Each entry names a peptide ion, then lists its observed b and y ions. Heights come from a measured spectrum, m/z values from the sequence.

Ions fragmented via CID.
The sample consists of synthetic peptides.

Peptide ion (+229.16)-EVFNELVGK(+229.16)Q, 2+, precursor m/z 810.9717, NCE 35
359.213 22 b1
458.281 21 b2
504.334 7 y2
561.356 45 y3
582.335 2 y8 2+
605.350 12 b3
660.424 23 y4
719.393 14 b4
737.937 100 b9 2+
773.508 28 y5
848.435 31 b5
902.551 9 y6
961.519 35 b6
1016.594 17 y7
1060.588 32 b7
1117.609 7 b8
1163.662 26 y8
1262.731 14 y9

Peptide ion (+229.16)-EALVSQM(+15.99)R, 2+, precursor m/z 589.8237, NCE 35
359.213 40 b1
430.250 40 b2
537.245 20 y4
543.334 40 b3
642.402 100 b4
729.434 20 b5
820.435 40 y7
857.493 40 b6
1004.528 20 b7

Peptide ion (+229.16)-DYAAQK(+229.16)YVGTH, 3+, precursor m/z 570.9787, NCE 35
257.124 3 y2
314.146 9 y3
345.197 4 b1
413.214 4 y4
467.271 2 y6 2+
508.260 2 b2
531.301 1 y7 2+
576.278 2 y5
579.298 4 b3
650.335 58 b4
683.869 3 y10 2+
699.395 46 b8 2+
727.906 25 b9 2+
778.393 100 b5
933.536 1 y6

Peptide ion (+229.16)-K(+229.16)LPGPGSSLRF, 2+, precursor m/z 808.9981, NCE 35
322.187 1 y2
435.271 3 y3
459.246 2 y9 2+
476.323 1 b5 2+
504.834 5 b6 2+
522.303 5 y4
548.350 6 b7 2+
587.428 82 b1
591.866 18 b8 2+
609.336 3 y5
648.408 13 b9 2+
666.357 3 y6
700.512 67 b2
726.459 88 b10 2+
763.410 12 y7
797.565 2 b3
820.431 6 y8
854.586 12 b4
917.484 100 y9
951.639 2 b5
1008.661 3 b6
1030.568 41 y10
1095.693 4 b7
1182.725 2 b8
1295.809 5 b9

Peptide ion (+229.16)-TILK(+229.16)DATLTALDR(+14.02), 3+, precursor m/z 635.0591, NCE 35
189.135 8 y1
331.218 4 b1
417.246 2 y3
444.302 5 b2
457.826 5 b4 2+
488.283 3 y4
515.339 81 b5 2+
550.858 11 b6 2+
557.386 4 b3
589.330 6 y5
601.381 17 b7 2+
657.924 12 b8 2+
673.896 2 y10 2+
702.414 5 y6
708.447 11 b9 2+
730.438 9 y11 2+
743.966 12 b10 2+
786.980 11 y12 2+
800.508 10 b11 2+
803.462 5 y7
858.021 100 b12 2+
874.499 72 y8
989.526 3 y9

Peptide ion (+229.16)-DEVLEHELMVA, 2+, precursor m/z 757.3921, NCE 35
345.197 2 b1
476.750 9 b6 2+
541.272 29 b7 2+
573.308 1 b3
597.814 58 b8 2+
663.334 100 b9 2+
686.392 3 b4
699.349 12 y6
712.868 56 b10 2+
815.435 7 b5
952.494 3 b6
1081.536 2 b7

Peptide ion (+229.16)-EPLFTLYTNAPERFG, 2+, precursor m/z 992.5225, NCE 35
359.213 36 b1
379.209 7 y3
456.266 6 b2
569.350 13 b3
605.304 15 y5
676.341 11 y6
716.418 16 b4
790.384 9 y7
813.420 2 y14 2+
817.466 14 b5
881.472 24 b13 2+
891.432 21 y8
930.550 18 b6
955.006 20 b14 2+
1054.495 29 y9
1093.613 14 b7
1167.579 19 y10
1194.661 6 b8
1268.627 28 y11
1308.704 10 b9
1379.741 18 b10
1415.695 19 y12
1528.779 4 y13
1605.836 4 b12
1625.832 100 y14

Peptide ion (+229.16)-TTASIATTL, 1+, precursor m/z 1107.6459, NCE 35
331.218 2 b1
432.266 9 b2
503.303 22 b3
590.335 57 b4
703.419 69 b5
774.456 100 b6
875.504 73 b7
976.551 35 b8

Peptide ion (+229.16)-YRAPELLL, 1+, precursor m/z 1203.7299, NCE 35
393.234 10 b1
549.335 37 b2
584.365 2 y5
620.372 20 b3
655.403 1 y6
717.424 3 b4
811.504 9 y7
846.467 100 b5
959.551 24 b6
1072.635 60 b7